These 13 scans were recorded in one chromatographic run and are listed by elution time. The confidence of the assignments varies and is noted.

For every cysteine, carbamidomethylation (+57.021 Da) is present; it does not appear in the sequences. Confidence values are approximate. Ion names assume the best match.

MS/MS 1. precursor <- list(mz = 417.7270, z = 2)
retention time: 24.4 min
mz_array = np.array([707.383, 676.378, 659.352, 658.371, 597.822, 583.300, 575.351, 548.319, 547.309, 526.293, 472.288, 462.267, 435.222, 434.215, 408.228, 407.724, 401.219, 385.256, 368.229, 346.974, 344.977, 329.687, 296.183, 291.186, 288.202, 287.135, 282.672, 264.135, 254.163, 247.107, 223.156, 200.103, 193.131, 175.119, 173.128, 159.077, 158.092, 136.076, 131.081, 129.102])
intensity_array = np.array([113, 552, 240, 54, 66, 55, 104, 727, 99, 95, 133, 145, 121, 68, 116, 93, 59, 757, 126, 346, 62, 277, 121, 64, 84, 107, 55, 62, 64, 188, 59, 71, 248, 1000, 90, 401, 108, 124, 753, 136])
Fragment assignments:
y1+ +R: 175.119
y2+ +L: 288.202
y3+ +P: 385.256
y4+ +Y: 548.319
y5+ +Q: 676.378
b2+ +SA: 159.077
b3+ +Q: 287.135
y1-NH3+: 158.092
y3-NH3+: 368.229
y5-NH3+: 659.352
a2+: 131.081
internal-AQ: 200.103
Y immonium: 136.076
Likeliest peptide: SAQYPLR [confident]
Modified residues: none | Explained intensity: 62% | Neutral mass: 833.439 Da

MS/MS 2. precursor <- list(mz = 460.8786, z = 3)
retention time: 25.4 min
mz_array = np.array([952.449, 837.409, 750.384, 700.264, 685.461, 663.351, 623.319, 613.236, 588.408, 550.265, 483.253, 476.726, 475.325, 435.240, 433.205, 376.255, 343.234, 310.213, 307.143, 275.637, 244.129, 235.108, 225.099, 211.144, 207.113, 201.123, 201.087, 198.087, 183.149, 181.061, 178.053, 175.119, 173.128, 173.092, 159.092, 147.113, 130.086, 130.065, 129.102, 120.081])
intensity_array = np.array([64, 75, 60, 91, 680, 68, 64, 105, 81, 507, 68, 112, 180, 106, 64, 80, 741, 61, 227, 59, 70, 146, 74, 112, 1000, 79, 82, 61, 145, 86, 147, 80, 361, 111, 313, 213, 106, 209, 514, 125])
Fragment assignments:
y1+ +K: 147.113
y2+ +C: 307.143
y3+ +K: 435.240
y4+ +N[Deamidated]: 550.265
y4++: 275.637
y5+ +I: 663.351
y6+ +S: 750.384
y7++ +D: 433.205
y8+ +S: 952.449
y8++: 476.726
y1-H2O+: 129.102
y1-NH3+: 130.086
b2-H2O+: 225.099
b5-H2O+: 613.236
b6-H2O+: 700.264
W immonium: 159.092
Likeliest peptide: QNWSDSIN[Deamidated]KCK [confident]
Modified residues: deamidation on N8 | Explained intensity: 36% | Neutral mass: 1379.614 Da

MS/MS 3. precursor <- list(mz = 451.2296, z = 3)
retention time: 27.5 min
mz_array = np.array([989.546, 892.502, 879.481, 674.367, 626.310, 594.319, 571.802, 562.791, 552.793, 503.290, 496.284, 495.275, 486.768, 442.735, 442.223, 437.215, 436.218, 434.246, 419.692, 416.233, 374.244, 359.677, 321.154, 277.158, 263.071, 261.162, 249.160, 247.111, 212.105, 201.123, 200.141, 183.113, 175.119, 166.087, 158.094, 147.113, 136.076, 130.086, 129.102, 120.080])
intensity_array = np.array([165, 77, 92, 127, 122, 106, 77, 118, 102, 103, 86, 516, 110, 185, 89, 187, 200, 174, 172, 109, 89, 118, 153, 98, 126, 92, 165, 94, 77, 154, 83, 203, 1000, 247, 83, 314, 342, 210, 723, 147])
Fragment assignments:
y1+ +K: 147.113
y3+ +NL: 374.244
y4+ +E: 503.290
y7+ +NFK: 892.502
y8+ +P: 989.546
y8++: 495.275
y9++ +D: 552.793
y10++ +M[Oxidation]: 626.310
b2+ +VM[Oxidation]: 247.111
y1-H2O+: 129.102
y1-NH3+: 130.086
y8-NH3++: 486.768
b2-CH4SO+: 183.113
F immonium: 120.080
Likeliest peptide: VM[Oxidation]DPNFKENLK isolated at M+1 [confident]
Modified residues: oxidation on M2 | Explained intensity: 40% | Neutral mass: 1350.667 Da (M+1 peak)

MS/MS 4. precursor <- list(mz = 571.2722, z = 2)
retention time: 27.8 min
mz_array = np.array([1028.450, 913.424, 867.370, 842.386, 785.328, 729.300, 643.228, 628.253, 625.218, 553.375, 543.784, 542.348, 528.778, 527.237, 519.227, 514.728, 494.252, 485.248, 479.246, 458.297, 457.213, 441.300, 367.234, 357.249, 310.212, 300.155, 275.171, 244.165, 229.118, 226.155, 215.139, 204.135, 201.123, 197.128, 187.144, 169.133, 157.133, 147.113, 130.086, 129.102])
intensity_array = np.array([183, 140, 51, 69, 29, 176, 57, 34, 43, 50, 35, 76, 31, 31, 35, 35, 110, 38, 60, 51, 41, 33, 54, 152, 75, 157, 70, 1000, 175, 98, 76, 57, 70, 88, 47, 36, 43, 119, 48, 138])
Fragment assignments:
y1+ +K: 147.113
y2+ +G: 204.135
y3+ +A: 275.171
y6+ +TD[Cation:Na]D: 628.253
y7+ +T: 729.300
y8+ +I: 842.386
y9+ +A: 913.424
y9++: 457.213
y10+ +D: 1028.450
y10++: 514.728
b2+ +ID: 229.118
b3+ +A: 300.155
b8+: 867.370
y1-H2O+: 129.102
y1-NH3+: 130.086
a2+: 201.123
Likeliest peptide: IDAITTDDAGK, carrying a sodium ion in place of a proton (+21.982 Da) at an undetermined site [fairly confident]
Neutral mass: 1140.530 Da

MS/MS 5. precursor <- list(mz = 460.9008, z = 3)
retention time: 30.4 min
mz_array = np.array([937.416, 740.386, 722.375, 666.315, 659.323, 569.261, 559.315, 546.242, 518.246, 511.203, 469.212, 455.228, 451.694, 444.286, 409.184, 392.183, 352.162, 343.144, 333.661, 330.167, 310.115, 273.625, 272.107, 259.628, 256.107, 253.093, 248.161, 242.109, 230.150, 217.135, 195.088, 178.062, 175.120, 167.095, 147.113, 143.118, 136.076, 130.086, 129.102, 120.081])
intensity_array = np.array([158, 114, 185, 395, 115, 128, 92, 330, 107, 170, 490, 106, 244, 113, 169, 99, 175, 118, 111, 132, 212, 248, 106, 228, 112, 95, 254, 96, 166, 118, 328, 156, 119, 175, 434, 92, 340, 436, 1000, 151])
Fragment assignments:
y1+ +K: 147.113
y2+ +T: 248.161
y4+ +IT[Dehydrated]: 444.286
y5+ +D: 559.315
y6+ +Y: 722.375
b2+ +GH: 195.088
b3+ +D: 310.115
b4+ +V: 409.184
b5+ +H: 546.242
b5++: 273.625
b6+ +L: 659.323
b6++: 330.167
b8+ +YD: 937.416
b8++: 469.212
y1-H2O+: 129.102
y1-NH3+: 130.086
y2-H2O+: 230.150
a2+: 167.095
a5+: 518.246
parent-NH3+++: 455.228
internal-HD: 253.093
internal-HDV: 352.162
internal-LYD: 392.183
Y immonium: 136.076
Likeliest peptide: GHDVHLYDIT[Dehydrated]TK [leaning]; GHDVHLYDITT[Dehydrated]K [doubtful]
Neutral mass: 1379.681 Da

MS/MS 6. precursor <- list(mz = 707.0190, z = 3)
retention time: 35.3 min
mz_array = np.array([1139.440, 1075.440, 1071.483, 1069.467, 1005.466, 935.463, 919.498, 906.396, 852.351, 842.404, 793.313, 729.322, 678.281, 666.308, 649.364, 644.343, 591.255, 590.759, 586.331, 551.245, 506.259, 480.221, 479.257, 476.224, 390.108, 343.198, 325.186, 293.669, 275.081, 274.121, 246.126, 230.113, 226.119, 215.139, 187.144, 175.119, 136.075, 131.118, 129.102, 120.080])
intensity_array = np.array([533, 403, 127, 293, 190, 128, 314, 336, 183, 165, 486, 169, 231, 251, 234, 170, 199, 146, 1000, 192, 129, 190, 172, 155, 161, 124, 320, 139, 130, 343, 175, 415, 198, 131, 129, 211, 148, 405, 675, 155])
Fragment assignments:
y4+: 479.257
y6+ +GL: 649.364
y6++: 325.186
y9+ +GNV: 919.498
b12++: 551.245
y1-H2O+: 129.102
F immonium: 120.080
Likeliest peptide: DGGKGDKGDP[Oxidation]GTVGNVGLGFQK [doubtful]
Neutral mass: 2118.035 Da

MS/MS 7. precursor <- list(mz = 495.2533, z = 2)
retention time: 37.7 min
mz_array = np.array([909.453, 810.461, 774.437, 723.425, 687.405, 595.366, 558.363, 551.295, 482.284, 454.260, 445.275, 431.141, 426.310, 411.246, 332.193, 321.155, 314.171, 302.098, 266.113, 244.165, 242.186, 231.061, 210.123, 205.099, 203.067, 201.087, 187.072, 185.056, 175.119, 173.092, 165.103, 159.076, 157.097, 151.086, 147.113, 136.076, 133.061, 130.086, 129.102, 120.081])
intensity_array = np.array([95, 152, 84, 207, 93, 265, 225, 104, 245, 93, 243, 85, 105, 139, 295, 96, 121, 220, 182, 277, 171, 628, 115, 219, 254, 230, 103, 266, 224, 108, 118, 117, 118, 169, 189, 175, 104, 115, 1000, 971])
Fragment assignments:
y1+ +N: 133.061
y3+ +KA: 332.193
y4+ +L: 445.275
y5+ +L: 558.363
y6+ +E: 687.405
b2+ +DD: 231.061
b3+ +A: 302.098
b4+ +E: 431.141
y2-NH3+: 187.072
a2+: 203.067
internal-AEL: 314.171
internal-LLKA: 426.310
Likeliest peptide: DDAELLKAN isolated at M+1 [confident]
Modified residues: none | Explained intensity: 28% | Neutral mass: 988.492 Da (M+1 peak)

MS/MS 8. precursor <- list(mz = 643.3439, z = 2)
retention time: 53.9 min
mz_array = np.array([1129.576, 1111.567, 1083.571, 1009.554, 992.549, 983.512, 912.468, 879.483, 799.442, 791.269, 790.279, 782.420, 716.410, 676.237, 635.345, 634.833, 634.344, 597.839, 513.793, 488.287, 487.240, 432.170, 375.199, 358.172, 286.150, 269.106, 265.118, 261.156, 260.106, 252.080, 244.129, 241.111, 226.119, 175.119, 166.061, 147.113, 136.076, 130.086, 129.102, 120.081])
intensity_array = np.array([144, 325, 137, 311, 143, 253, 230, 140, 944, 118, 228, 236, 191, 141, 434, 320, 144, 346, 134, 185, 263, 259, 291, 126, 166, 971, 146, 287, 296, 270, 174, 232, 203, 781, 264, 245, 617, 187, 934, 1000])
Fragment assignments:
y1+ +R: 175.119
y7+: 799.442
y9++ +AR: 513.793
b2+ +VC: 260.106
b4+ +AR: 487.240
b8+: 912.468
b9+ +A: 983.512
b10+ +Q: 1111.567
y2-NH3+: 286.150
y7-NH3+: 782.420
y9-NH3+: 1009.554
a10+: 1083.571
parent-H2O++: 634.344
parent-NH3++: 634.833
Likeliest peptide: VCARPQSLAQR [confident]
Modified residues: only the fixed ones | Explained intensity: 35% | Neutral mass: 1284.673 Da

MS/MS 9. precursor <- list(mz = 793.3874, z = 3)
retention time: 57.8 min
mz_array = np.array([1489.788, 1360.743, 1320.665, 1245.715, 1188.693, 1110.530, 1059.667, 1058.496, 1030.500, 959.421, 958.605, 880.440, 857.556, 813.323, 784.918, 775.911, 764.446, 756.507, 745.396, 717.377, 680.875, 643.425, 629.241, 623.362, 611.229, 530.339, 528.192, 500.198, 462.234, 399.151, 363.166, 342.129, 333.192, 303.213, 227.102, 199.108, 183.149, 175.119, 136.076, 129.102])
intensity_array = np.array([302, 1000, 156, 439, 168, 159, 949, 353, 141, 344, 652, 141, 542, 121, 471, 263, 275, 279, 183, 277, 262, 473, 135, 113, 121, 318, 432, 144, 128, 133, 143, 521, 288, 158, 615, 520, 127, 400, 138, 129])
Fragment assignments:
y7+: 717.377
y8+ +Y: 880.440
y10+ +TE: 1110.530
y12+ +PL: 1320.665
b8+: 959.421
b9+ +V: 1058.496
y1-H2O+: 129.102
a9+: 1030.500
Y immonium: 136.076
Likeliest peptide: RAEVVCN[Deamidated]EVPLTEYPSEGLSK [leaning]
Neutral mass: 2377.140 Da

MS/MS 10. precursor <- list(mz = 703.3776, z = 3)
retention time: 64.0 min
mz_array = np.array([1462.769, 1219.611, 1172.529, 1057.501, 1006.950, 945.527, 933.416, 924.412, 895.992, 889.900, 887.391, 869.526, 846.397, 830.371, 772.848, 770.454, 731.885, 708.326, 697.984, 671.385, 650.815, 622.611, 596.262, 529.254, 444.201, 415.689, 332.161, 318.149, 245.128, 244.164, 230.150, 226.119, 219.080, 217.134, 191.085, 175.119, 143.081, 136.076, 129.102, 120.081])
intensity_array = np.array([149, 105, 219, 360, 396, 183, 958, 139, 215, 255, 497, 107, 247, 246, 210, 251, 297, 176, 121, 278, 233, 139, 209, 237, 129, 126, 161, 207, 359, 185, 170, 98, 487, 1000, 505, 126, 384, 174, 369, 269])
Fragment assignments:
y2+ +PK: 244.164
y13+: 1462.769
y13++: 731.885
y16++ +VTK: 895.992
y17++ +V: 945.527
b2+ +SM: 219.080
b3+ +V: 318.149
y1-H2O+: 129.102
a2+: 191.085
Likeliest peptide: SMVVTKPQGENTDVLHKPK [tentative]
Neutral mass: 2107.111 Da

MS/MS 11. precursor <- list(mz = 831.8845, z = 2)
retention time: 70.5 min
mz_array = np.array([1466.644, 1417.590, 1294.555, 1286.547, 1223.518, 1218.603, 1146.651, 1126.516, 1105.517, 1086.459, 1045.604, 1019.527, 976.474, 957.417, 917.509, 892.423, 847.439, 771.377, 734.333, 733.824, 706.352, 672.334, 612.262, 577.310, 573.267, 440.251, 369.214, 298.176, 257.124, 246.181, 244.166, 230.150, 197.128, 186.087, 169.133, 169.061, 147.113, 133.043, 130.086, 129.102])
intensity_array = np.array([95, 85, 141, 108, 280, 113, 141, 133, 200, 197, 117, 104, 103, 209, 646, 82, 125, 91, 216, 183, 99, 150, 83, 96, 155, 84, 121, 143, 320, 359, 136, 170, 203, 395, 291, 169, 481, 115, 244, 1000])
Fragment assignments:
y1+ +K: 147.113
y2+ +V: 246.181
y8+: 957.417
y9+ +E: 1086.459
y10+ +H: 1223.518
y10++: 612.262
y11+ +A: 1294.555
y13+ +TA: 1466.644
y13++: 733.824
b2+ +PV: 197.128
b3+ +T: 298.176
b4+ +A: 369.214
b5+ +A: 440.251
b6+ +H: 577.310
b7+ +E: 706.352
b9+ +GE: 892.423
b11+ +YA: 1126.516
b12+ +C: 1286.547
b13+ +M: 1417.590
y1-H2O+: 129.102
y1-NH3+: 130.086
a2+: 169.133
C(cam) immonium: 133.043
Likeliest peptide: PVTAAHEGEYACMVK [confident]
Modified residues: only the fixed ones | Explained intensity: 59% | Neutral mass: 1661.754 Da

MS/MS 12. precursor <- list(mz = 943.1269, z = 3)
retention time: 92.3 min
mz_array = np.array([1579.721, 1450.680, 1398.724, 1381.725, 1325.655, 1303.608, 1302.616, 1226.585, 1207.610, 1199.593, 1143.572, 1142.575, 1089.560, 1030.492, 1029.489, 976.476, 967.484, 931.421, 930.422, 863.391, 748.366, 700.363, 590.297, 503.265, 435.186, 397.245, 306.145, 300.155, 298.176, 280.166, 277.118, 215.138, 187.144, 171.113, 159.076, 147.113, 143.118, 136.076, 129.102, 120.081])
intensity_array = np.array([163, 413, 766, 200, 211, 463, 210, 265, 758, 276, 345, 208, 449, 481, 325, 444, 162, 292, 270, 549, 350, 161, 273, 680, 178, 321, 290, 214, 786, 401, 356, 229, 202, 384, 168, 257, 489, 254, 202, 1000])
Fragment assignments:
y1+ +K: 147.113
y11+: 1398.724
b2+ +GL: 171.113
b3+ +E: 300.155
y1-H2O+: 129.102
a2+: 143.118
F immonium: 120.081
Y immonium: 136.076
Likeliest peptide: GLEMDAVAVN[Deamidated]EEGIPYFFKGDHLFK [tentative]
Neutral mass: 2826.359 Da

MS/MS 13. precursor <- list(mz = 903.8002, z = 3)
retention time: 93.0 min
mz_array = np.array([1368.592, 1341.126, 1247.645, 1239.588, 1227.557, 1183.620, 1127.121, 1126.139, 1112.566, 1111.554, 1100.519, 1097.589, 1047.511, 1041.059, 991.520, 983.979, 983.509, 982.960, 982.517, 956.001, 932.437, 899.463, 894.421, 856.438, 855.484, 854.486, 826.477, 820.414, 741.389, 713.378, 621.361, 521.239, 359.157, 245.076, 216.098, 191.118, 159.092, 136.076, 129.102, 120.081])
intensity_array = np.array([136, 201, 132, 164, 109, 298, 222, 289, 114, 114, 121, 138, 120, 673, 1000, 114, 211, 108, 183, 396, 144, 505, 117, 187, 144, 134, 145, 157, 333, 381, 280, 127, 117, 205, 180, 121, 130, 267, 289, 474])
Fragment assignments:
y12++: 713.378
y14++ +VD: 820.414
y16++ +SA: 899.463
y17++ +L: 956.001
y18++ +A: 991.520
y19++ +V: 1041.059
y20++ +L: 1097.589
y22++ +DG: 1183.620
y23++ +Q: 1247.645
b2+ +TN: 216.098
y18-H2O++: 982.517
internal-VDSG: 359.157
F immonium: 120.081
Y immonium: 136.076
Likeliest peptide: TNQDGLVALSAVDSGLFTLRPTYRD [fairly confident]
Modified residues: none | Explained intensity: 53% | Neutral mass: 2708.379 Da

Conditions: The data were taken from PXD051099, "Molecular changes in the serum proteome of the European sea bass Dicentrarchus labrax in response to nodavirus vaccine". The specimen is from Dicentrarchus labrax. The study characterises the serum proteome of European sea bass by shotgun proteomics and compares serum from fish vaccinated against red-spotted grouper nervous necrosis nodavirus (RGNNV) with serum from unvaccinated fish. The sample: material: blood serum. Enzyme: trypsin. Note that the instrument was Orbitrap Exploris 480.